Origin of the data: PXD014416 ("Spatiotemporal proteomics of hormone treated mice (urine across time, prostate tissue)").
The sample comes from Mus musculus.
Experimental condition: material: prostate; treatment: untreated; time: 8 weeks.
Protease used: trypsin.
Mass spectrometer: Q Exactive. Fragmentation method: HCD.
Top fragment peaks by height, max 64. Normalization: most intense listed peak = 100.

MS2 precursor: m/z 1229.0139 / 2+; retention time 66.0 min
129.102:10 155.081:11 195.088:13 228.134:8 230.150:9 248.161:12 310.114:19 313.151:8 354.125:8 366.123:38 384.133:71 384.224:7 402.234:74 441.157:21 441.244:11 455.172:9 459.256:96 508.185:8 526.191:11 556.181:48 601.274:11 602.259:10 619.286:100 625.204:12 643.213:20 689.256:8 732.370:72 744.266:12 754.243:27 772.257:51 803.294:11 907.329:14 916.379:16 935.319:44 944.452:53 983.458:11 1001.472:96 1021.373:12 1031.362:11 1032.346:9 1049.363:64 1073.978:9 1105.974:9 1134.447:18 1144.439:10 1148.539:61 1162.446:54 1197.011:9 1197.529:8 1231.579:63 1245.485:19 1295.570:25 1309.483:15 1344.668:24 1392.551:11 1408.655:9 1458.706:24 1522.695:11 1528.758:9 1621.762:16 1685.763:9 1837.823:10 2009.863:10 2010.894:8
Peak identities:
248.161,y2
402.234,y4
459.256,y5
619.286,y6
732.370,y7
944.452,y9
1001.472,y10
1148.539,y11
1295.570,y12
1408.655,y13
1522.695,y14
1685.763,y15
1105.974,y20^2
384.133,b3
441.157,b4
556.181,b5
643.213,b6
772.257,b7
935.319,b8
1049.363,b9
1162.446,b10
1309.483,b11
129.102,y1-18
230.150,y2-18
384.224,y4-18
441.244,y5-18
601.274,y6-18
602.259,y6-17
983.458,y10-18
1231.579,y12-64
1344.668,y13-64
1458.706,y14-64
1621.762,y15-64
1073.978,y20-64^2
366.123,b3-18
625.204,b6-18
754.243,b7-18
1144.439,b10-18
1245.485,b11-64
1392.551,b12-64
744.266,a7
907.329,a8
1021.373,a9
1134.447,a10
1197.011,parent-64^2
155.081,int GP
195.088,int HG
228.134,int NI
310.114,int HGD
313.151,int GPGT
Interpretation: DMHGDSEYNIM(ox)FGPDIC(cam)GPGTK, probability 0.99
PTMs: oxidation on M11 and carbamidomethylation on C17
Error: +2.0 ppm
Intensity explained: 91%
Backbone bonds with an ion: 17 of 21
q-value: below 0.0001
Measured neutral mass: 2456.013 Da
Order not fixed by the main ion series: D1-M2, P14-D15, P19-G20, T21-K22